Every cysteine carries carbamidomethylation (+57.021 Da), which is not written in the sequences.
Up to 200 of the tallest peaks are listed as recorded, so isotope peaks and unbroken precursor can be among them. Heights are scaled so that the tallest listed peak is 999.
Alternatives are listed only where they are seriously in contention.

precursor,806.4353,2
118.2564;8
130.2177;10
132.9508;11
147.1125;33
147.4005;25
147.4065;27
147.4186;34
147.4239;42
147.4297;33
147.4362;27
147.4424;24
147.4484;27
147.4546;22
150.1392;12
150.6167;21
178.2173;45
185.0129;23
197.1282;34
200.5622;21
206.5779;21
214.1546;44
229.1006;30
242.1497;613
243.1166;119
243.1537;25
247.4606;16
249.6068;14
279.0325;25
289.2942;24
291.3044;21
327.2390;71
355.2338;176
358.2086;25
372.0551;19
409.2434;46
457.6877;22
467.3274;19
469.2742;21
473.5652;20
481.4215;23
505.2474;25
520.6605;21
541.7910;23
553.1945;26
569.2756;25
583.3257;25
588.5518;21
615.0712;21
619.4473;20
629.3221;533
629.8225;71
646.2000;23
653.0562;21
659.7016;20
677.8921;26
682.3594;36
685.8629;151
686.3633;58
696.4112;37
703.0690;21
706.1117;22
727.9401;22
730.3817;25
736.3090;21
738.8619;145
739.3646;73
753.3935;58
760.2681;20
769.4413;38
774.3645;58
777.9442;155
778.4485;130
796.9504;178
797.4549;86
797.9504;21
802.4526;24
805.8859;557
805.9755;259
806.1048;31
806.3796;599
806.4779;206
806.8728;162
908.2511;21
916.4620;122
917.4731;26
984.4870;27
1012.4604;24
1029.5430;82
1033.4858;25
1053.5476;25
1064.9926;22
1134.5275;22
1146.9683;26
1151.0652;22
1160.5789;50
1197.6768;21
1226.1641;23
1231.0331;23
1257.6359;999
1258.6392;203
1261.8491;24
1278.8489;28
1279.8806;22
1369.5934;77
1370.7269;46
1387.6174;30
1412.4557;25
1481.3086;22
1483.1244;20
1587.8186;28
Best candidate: GAILPMLYALCYVK (confidence 99%)
PTMs: only the fixed ones
Elemental formula: C76H122N16O18S2
Precursor mass error: -0.2 ppm
Bond coverage: 10 of 13
Measured neutral mass: 1610.856 Da
Fragment matches: 147.1125 = y1; 214.1546 = a3; 229.1006 = int PM; 242.1497 = b3; 243.1537 = b3 isotope; 327.2390 = a4; 355.2338 = b4; 409.2434 = y3; 505.2474 = int PMLY; 569.2756 = y4; 583.3257 = b6; 629.3221 = y10^2+; 629.8225 = y10^2+ isotope; 682.3594 = y5; 685.8629 = y11^2+; 686.3633 = y11^2+ isotope; 696.4112 = b7; 753.3935 = y6; 916.4620 = y7; 917.4731 = y7 isotope; 1029.5430 = y8; 1160.5789 = y9; 1257.6359 = y10; 1258.6392 = y10 isotope; 1370.7269 = y11

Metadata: Sample conditions: run type: standard. Ions fragmented via HCD. The peptides are synthetic standards.